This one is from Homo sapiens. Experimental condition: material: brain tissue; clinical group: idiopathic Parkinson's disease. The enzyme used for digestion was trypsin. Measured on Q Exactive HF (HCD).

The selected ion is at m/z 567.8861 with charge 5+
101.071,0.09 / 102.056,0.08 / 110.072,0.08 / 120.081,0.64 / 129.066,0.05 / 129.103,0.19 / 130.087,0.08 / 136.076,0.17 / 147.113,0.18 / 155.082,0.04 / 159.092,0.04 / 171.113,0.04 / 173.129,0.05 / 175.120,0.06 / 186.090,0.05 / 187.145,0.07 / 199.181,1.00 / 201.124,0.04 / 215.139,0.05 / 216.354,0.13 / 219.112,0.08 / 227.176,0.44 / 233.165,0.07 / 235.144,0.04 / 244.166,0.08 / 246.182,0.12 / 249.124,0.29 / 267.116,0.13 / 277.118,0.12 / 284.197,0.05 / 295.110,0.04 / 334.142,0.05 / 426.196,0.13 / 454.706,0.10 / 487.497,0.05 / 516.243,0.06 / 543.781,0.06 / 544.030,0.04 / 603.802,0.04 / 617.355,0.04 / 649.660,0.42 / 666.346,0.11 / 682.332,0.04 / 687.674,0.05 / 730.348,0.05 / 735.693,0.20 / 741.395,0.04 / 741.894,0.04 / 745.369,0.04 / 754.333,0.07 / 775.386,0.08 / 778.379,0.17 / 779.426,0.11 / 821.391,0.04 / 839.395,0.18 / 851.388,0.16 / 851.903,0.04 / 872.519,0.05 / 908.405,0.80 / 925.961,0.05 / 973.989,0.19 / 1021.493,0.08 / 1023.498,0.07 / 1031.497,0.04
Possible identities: {"LLFEGAGSNPGDKTLEDRFFEHEVK": 0.90}
Calculated monoisotopic mass: 2834.3875 Da | Mass error: +2.3 ppm | Backbone bonds with an ion: 9 of 24 | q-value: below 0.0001 | Source protein: V-type proton ATPase subunit d 1 (ATP6V0D1, P61421) | Position in protein: 276-300 | Protein's organism: Homo sapiens | Precursor neutral mass: 2834.394 Da | Residues the ladder does not order: G5-A6, G7-S8, P10-E16, D17-E23
What each peak is: 101.07 [internal GA-CO], 102.06 [imm(E)], 110.07 [imm(H)], 120.08 [imm(F)], 129.07 [internal GA], 129.10 [y1-H2O], 130.09 [y1-NH3], 147.11 [y1], 155.08 [internal PG], 186.09 [internal GAG], 187.15 [internal TL-CO], 199.18 [a2], 215.14 [internal TL], 227.18 [b2], 246.18 [y2], 249.12 [internal FE-CO], 277.12 [internal FE], 334.14 [internal FEG], 603.80 [y9++], 649.66 [y16+++], 687.67 [y17+++], 735.69 [y19+++], 778.38 [y21+++], 821.39 [y22+++], 973.99 [y16++]